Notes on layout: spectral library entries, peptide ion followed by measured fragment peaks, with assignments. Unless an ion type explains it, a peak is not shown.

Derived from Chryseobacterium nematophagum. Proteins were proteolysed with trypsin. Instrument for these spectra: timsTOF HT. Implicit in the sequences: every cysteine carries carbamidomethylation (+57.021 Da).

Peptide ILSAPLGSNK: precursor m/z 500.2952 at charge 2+
296.196 / 1 = b3-18, 314.206 / 4 = b3, 343.695 / 1 = y7^2, 355.199 / 2 = internal-PLGS, 388.181 / 1 = y4-17, 405.215 / 4 = y4, 434.743 / 1 = y9-18^2, 518.299 / 3 = y5,
597.347 / 3 = y6-18, 615.347 / 62 = y6, 668.377 / 3 = y7-18, 669.348 / 2 = y7-17, 686.382 / 14 = y7, 755.407 / 6 = y8-18, 756.386 / 4 = y8-17, 773.418 / 100 = y8,
868.491 / 2 = y9-18, 886.497 / 32 = y9
Certainty: 99%

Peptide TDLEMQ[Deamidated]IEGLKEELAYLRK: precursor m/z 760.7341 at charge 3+
330.166 / 8 = b3, 416.300 / 3 = y3, 431.217 / 3 = a4, 441.194 / 5 = b4-18, 459.207 / 16 = b4, 503.214 / 4 = internal-LEMQ[Deamidated], 562.254 / 3 = a5, 572.234 / 3 = b5-18,
575.338 / 6 = y9^2, 579.362 / 9 = y4, 590.252 / 12 = b5, 650.404 / 15 = y5, 701.283 / 3 = b6-18, 719.290 / 8 = b6, 724.908 / 17 = y12^2, 763.484 / 7 = y6,
772.943 / 3 = y13-17^2, 814.377 / 2 = b7-18, 832.371 / 2 = b7, 836.967 / 4 = y14-18^2, 892.521 / 4 = y7, 967.010 / 6 = y16-18^2, 967.514 / 9 = y16-17^2, 1021.568 / 6 = y8,
1149.651 / 3 = y9, 1319.776 / 21 = y11, 1430.795 / 6 = y12-18, 1561.891 / 32 = y13, 1673.902 / 4 = y14-17, 1690.940 / 52 = y14, 1804.920 / 3 = y15-17, 1821.985 / 82 = y15,
1934.007 / 4 = y16-17, 1951.031 / 73 = y16, 2064.105 / 100 = y17, 2161.138 / 4 = y18-18
Certainty: 99%